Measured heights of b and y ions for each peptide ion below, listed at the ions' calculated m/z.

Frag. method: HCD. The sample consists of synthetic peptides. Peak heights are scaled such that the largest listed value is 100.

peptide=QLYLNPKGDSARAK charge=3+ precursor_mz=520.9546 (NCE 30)
147.113  1 (y1)
242.150  2 (b2)
266.664  2 (y5²⁺)
352.688  2 (y7²⁺)
405.213  2 (b3)
465.262  2 (y9²⁺)
522.283  100 (y10²⁺)
532.320  6 (y5)
578.825  13 (y11²⁺)
647.347  3 (y6)
660.357  8 (y12²⁺)
704.369  14 (y7)
716.899  1 (y13²⁺)
1043.559  4 (y10)

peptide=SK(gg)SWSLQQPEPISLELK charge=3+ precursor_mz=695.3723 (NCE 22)
147.113  1 (y1)
260.197  2 (y2)
330.177  10 (b2)
389.239  2 (y3)
400.250  11 (y7²⁺)
402.206  4 (b6²⁺)
417.209  4 (b3)
466.235  18 (b7²⁺)
502.324  2 (y4)
513.297  55 (y9²⁺)
530.265  31 (b8²⁺)
577.327  7 (y10²⁺)
578.791  1 (b9²⁺)
589.356  5 (y5)
603.289  6 (b4)
641.356  7 (y11²⁺)
643.312  9 (b10²⁺)
690.321  15 (b5)
741.414  2 (y13²⁺)
799.492  48 (y7)
803.405  24 (b6)
834.454  1 (y14²⁺)
877.970  2 (y15²⁺)
928.535  5 (y8)
931.463  21 (b7)
1025.588  100 (y9)
1059.522  27 (b8)
1153.646  8 (y10)
1285.617  2 (b10)

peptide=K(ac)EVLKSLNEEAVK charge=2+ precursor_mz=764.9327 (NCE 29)
147.113  8 (y1)
300.155  90 (b2)
399.224  100 (b3)
509.282  2 (y9²⁺)
512.308  13 (b4)
615.359  12 (y11²⁺)
679.880  2 (y12²⁺)
1017.557  99 (y9)
1130.642  91 (y10)
1229.710  71 (y11)
1358.753  14 (y12)
1382.753  3 (b12)

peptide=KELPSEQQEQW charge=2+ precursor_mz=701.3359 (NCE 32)
205.097  48 (y1)
258.145  13 (b2)
333.156  15 (y2)
371.229  100 (b3)
406.711  4 (b7²⁺)
468.282  6 (b4)
470.740  4 (b8²⁺)
535.262  5 (b9²⁺)
555.314  9 (b5)
684.356  26 (b6)
812.415  34 (b7)
940.473  39 (b8)
1031.443  20 (y8)
1069.516  43 (b9)
1144.527  4 (y9)
1197.575  34 (b10)

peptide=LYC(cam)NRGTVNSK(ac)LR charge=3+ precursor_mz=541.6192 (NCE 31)
175.119  4 (y1)
277.155  5 (b2)
458.309  2 (y3)
545.341  5 (y4)
593.836  11 (y10²⁺)
659.383  12 (y5)
673.852  100 (y11²⁺)
755.383  65 (y12²⁺)
758.452  3 (y6)
865.398  3 (b7)
916.521  2 (y8)

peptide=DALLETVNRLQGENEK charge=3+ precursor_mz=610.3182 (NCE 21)
187.071  13 (b2)
300.155  34 (b3)
413.239  13 (b4)
487.257  2 (y8²⁺)
506.775  4 (b9²⁺)
542.282  8 (b5)
544.278  9 (y9²⁺)
576.262  4 (y5)
593.812  11 (y10²⁺)
627.346  1 (b11²⁺)
643.330  2 (b6)
644.336  37 (y11²⁺)
704.321  4 (y6)
708.857  100 (y12²⁺)
765.400  91 (y13²⁺)
817.405  2 (y7)
821.942  23 (y14²⁺)

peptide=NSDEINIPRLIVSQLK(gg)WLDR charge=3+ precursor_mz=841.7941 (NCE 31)
175.119  13 (y1)
202.082  32 (b2)
290.146  9 (y2)
317.109  11 (b3)
403.230  5 (y3)
416.227  3 (y5²⁺)
446.152  29 (b4)
472.769  4 (y6²⁺)
520.262  4 (b9²⁺)
536.799  1 (y7²⁺)
559.236  10 (b5)
576.804  6 (b10²⁺)
580.315  5 (y8²⁺)
589.309  18 (y4)
629.849  3 (y9²⁺)
633.346  1 (b11²⁺)
673.279  8 (b6)
786.363  9 (b7)
790.426  2 (b14²⁺)
820.983  3 (y12²⁺)
831.447  19 (y5)
869.510  79 (y13²⁺)
926.052  20 (y14²⁺)
944.531  11 (y6)
968.037  2 (b16²⁺)
983.073  100 (y15²⁺)
1039.615  46 (y16²⁺)
1061.076  1 (b17²⁺)
1072.590  4 (y7)
1104.137  27 (y17²⁺)
1117.618  2 (b18²⁺)
1152.601  3 (b10)
1159.622  15 (y8)
1161.650  47 (y18²⁺)
1205.166  8 (y19²⁺)
1258.690  9 (y9)
1265.685  3 (b11)
1364.753  4 (b12)
1451.785  1 (b13)

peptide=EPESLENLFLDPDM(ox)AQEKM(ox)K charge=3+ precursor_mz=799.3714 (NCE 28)
147.113  5 (y1)
227.103  2 (b2)
294.148  12 (y2)
422.243  9 (y3)
449.212  11 (y7²⁺)
506.726  2 (y8²⁺)
551.286  8 (y4)
555.252  100 (y9²⁺)
556.261  27 (b5)
612.765  32 (y10²⁺)
669.307  38 (y11²⁺)
679.344  6 (y5)
685.304  2 (b6)
742.842  77 (y12²⁺)
750.381  7 (y6)
799.384  81 (y13²⁺)
856.405  54 (y14²⁺)
897.417  12 (y7)
912.431  37 (b8)
920.926  91 (y15²⁺)
977.468  19 (y16²⁺)
1020.984  20 (y17²⁺)
1059.499  3 (b9)
1085.506  10 (y18²⁺)
1109.497  55 (y9)
1224.524  18 (y10)
1337.608  8 (y11)

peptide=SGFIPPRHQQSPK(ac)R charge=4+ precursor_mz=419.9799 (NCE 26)
145.061  8 (b2)
175.119  1 (y1)
221.642  1 (y3²⁺)
292.129  4 (b3)
392.551  2 (y9³⁺)
424.902  64 (y10³⁺)
442.277  8 (y3)
462.597  5 (y11³⁺)
529.309  5 (y4)
530.627  2 (y13³⁺)
539.797  1 (y8²⁺)
588.323  25 (y9²⁺)
636.850  100 (y10²⁺)
657.368  1 (y5)
693.392  5 (y11²⁺)

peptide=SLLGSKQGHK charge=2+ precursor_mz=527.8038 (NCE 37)
147.113  31 (y1)
201.123  85 (b2)
284.172  11 (y2)
299.177  2 (y5²⁺)
314.207  5 (b3)
341.193  18 (y3)
342.693  3 (y6²⁺)
371.204  17 (y7²⁺)
427.746  45 (y8²⁺)
469.252  15 (y4)
484.288  7 (y9²⁺)
597.347  12 (y5)
684.379  17 (y6)
714.414  3 (b7)
741.400  100 (y7)
771.436  2 (b8)
854.484  70 (y8)
908.495  3 (b9)